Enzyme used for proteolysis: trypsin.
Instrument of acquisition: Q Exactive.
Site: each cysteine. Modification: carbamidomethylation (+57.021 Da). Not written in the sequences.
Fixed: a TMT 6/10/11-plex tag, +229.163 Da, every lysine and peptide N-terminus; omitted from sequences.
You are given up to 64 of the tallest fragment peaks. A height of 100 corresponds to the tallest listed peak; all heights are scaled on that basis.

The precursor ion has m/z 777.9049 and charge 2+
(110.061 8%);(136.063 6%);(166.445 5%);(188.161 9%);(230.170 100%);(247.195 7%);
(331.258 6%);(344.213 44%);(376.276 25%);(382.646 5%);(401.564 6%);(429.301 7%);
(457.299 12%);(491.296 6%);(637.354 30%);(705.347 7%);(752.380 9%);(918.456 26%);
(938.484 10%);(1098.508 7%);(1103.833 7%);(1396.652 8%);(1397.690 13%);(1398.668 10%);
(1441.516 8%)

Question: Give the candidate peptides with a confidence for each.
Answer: NICSVDTCK
Certainty: 0.99

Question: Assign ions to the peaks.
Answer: 230.170 = tag ion | 344.213 = b(1) | 637.354 = y(3) | 918.456 = b(6) | 376.276 = y(1) | 457.299 = b(2) | 938.484 = y(6) | 752.380 = y(4) | 1098.508 = y(7) | 429.301 = a(2)